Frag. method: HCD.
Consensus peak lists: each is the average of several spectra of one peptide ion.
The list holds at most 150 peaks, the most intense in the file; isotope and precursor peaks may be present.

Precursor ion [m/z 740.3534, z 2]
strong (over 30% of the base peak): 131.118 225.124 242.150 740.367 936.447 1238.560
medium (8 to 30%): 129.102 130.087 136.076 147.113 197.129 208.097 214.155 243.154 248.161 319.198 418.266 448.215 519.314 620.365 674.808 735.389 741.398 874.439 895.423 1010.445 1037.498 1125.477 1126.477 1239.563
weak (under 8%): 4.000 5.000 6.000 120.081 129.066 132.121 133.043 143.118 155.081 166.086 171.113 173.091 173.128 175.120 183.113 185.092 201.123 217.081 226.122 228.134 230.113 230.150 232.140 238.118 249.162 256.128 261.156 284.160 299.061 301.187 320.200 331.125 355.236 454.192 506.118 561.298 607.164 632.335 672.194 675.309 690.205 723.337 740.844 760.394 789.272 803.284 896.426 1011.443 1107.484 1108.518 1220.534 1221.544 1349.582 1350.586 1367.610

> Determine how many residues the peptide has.
Length: 13 residues.

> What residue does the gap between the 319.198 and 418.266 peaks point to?
The step is 99.068; valine (V) has residue mass 99.068 and matches it.

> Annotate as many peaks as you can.
- y1, 147.113
- y2, 248.161
- y3, 319.198
- y4, 418.266
- y5, 519.314
- y6, 620.365
- y7, 735.389
- y8, 895.423
- y8++, 448.215
- y9, 1010.445
- y10, 1125.477
- y11, 1238.560
- b2, 242.150
- b3, 355.236
- y1-H2O, 129.102
- y1-NH3, 130.087
- y2-H2O, 230.150
- y3-H2O, 301.187
- y12-NH3, 1349.582
- y12-H2O++, 674.808
- b2-NH3, 225.124
- a2, 214.155
- internal VA-CO, 143.118
- internal AT-H2O, 155.081
- internal VA, 171.113
- internal AT, 173.091
- internal TV-CO, 173.128
- internal TV-H2O, 183.113
- internal TV, 201.123
- internal DT, 217.081
- internal N[Deamidated]DC[Carbamidomethyl]D, 506.118
- C(cam) immonium, 133.043
- b2-NH3 iso1, 226.122
- b2 iso1, 243.154
- y2 iso1, 249.162
- y3 iso1, 320.200
- y12-H2O++ iso1, 675.309
- y8 iso1, 896.426
- y9 iso1, 1011.443
- y10 iso1, 1126.477
- y11 iso1, 1239.563
- y12-NH3 iso1, 1350.586

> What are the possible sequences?
IQLN[Deamidated]DC[Carbamidomethyl]DTTVATK
P(correct): 0.99